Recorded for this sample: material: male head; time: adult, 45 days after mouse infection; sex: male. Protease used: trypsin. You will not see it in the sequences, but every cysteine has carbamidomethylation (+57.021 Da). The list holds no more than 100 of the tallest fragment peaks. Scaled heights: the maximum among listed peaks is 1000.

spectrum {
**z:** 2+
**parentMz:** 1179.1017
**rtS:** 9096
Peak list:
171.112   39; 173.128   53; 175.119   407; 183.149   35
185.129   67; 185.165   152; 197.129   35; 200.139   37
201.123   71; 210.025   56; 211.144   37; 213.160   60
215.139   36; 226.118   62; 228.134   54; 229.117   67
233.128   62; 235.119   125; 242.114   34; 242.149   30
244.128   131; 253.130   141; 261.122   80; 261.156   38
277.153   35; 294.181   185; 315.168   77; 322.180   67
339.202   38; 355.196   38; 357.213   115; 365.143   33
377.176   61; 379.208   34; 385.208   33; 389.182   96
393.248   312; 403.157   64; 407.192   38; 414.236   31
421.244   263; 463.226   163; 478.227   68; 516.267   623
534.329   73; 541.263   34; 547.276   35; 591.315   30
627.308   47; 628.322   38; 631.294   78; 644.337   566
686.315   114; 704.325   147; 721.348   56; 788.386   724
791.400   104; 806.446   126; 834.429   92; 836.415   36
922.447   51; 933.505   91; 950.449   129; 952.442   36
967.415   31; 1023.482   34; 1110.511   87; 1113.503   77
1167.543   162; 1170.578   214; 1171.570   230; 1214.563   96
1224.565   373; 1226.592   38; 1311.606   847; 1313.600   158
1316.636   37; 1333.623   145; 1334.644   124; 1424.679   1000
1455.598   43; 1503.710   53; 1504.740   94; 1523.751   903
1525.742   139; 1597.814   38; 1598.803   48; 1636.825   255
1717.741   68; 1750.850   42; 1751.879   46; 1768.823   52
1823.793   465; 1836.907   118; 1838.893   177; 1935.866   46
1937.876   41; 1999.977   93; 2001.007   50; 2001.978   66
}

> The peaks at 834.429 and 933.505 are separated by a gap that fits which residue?
That is a gap of 99.076, so it matches valine (V) (residue mass 99.068).

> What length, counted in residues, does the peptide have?
Its length is 22 residues.

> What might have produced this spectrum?
KDLYSNIVLSGGSTMFPGISDR
ID confidence: probable

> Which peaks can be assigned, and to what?
175.119 = y1+ +R; 377.176 = y3+ +SD; 547.276 = y5+ +GI; 644.337 = y6+ +P; 791.400 = y7+ +F; 922.447 = y8+ +M; 1023.482 = y9+ +T; 1110.511 = y10+ +S; 1167.543 = y11+ +G; 1224.565 = y12+ +G; 1311.606 = y13+ +S; 1424.679 = y14+ +L; 1523.751 = y15+ +V; 1636.825 = y16+ +I; 1750.850 = y17+ +N; 2001.007 = y19+ +YS; 244.128 = b2+ +KD; 357.213 = b3+ +L; 721.348 = b6+ +YSN; 834.429 = b7+ +I; 933.505 = b8+ +V; 627.308 = y6-NH3+; 226.118 = b2-H2O+; 339.202 = b3-H2O+; 704.325 = b6-NH3+; 1170.578 = precursor-NH3++; 171.112 = internal-GI; 173.128 = internal-LS-CO; 185.165 = internal-IV-CO; 200.139 = internal-NI-CO; 201.123 = internal-LS; 213.160 = internal-IV; 228.134 = internal-NI; 229.117 = internal-DL; 277.153 = internal-LY; 315.168 = internal-SNI; 355.196 = internal-PGIS; 365.143 = internal-YSN; 414.236 = internal-SNIV; 478.227 = internal-LYSN

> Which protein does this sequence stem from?
Smp_202970 (A0A3Q0KUY4), residues 294 to 315; the same sequence is also encoded elsewhere (other genes: 1).

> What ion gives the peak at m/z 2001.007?
The signal at m/z 2001.007 is annotated y19+: the last 19 residues (YSNIVLSGGSTMFPGISDR), charge 1+.